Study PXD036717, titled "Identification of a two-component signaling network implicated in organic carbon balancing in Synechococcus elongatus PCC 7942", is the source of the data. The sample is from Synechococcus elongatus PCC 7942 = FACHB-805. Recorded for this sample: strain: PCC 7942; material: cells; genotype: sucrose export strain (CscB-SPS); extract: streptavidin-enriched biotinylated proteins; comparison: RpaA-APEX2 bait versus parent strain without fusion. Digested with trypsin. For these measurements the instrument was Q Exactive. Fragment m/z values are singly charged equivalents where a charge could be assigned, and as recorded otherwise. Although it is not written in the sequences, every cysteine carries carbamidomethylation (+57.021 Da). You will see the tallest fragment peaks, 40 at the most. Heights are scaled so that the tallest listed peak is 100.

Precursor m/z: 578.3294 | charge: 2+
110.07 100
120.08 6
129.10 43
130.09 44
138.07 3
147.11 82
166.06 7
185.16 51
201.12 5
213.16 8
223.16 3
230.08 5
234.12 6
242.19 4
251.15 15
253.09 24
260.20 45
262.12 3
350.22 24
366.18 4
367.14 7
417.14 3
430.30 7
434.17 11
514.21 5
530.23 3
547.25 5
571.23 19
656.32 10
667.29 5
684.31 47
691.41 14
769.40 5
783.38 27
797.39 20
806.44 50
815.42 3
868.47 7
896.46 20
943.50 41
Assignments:
  147.11 y1
  260.20 y2
  430.30 y4
  691.41 y6
  806.44 y7
  943.50 y8
  213.16 b2
  350.22 b3
  783.38 b7
  896.46 b8
  129.10 y1-H2O
  130.09 y1-NH3
  242.19 y2-H2O
  185.16 a2
  868.47 a8
  223.16 LH-CO internal
  230.08 DN internal
  234.12 NF-CO internal
  251.15 LH internal
  253.09 HD internal
  262.12 NF internal
  366.18 LHD internal
  367.14 HDN internal
  434.17 DNFG internal
  514.21 HDNF internal
  110.07 H immonium
  120.08 F immonium
Assignment: VLHDNFGIIK, probability 99%
Modified residues: none
Molecular formula: C54H86N14O14
Precursor mass error: -0.5 ppm
Explained intensity: 83%
Bond coverage: 7 of 9